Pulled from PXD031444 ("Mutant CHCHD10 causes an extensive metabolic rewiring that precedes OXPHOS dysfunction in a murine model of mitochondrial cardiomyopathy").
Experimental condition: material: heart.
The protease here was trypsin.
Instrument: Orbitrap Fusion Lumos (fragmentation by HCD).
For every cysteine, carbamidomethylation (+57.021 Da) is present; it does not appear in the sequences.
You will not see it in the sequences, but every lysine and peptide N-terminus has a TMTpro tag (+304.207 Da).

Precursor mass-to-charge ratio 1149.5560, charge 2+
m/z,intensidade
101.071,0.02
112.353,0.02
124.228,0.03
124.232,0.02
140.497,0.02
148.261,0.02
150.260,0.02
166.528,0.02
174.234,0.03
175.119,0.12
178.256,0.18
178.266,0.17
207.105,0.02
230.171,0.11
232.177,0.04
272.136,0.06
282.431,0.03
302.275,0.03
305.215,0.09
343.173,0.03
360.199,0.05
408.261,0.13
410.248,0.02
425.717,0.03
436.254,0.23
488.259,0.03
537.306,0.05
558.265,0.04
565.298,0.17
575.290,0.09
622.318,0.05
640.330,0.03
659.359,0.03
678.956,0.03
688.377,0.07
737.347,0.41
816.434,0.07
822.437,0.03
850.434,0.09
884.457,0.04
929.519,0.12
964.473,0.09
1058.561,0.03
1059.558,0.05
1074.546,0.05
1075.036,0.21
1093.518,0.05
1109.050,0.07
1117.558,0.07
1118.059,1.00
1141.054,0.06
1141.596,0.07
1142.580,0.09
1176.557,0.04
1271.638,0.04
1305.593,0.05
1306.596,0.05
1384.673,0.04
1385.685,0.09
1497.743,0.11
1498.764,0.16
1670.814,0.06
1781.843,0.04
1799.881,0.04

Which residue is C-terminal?
Arginine, R.

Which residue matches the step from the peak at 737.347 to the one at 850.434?
The spacing comes out at 113.087. That corresponds to leucine or isoleucine (L/I), residue mass 113.084.

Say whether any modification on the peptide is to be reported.
Yes, the peptide is modified: oxidation on M8.

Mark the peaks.
175.119 (y1), 360.199 (y3), 488.259 (y4), 575.290 (y5), 688.377 (y6), 816.434 (y7), 929.519 (y8), 1058.561 (y9), 436.254 (b1), 565.298 (b2), 622.318 (b3), 737.347 (b4), 850.434 (b5), 964.473 (b6), 1093.518 (b7), 272.136 (y2-NH3), 343.173 (y3-NH3), 558.265 (y5-NH3), 1141.596 (y10-CH4SO), 1176.557 (b8-CH4SO), 1305.593 (b9-CH4SO), 408.261 (a1), 537.306 (a2), 822.437 (a5), 1117.558 (prec-CH4SO²⁺), 1141.054 (prec-NH3²⁺), 101.071 (immonium Q), 305.215 (tag ion), 1306.596 (b9-CH4SO+i)

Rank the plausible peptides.
MEGDLNEM[+15.9949]EIQLSQANR
Match confidence: 99%
Close rivals: none in contention

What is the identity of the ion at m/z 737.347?
Ion: b4. m/z: 737.347. Corresponds to the first 4 residues (MEGD), charge 1+.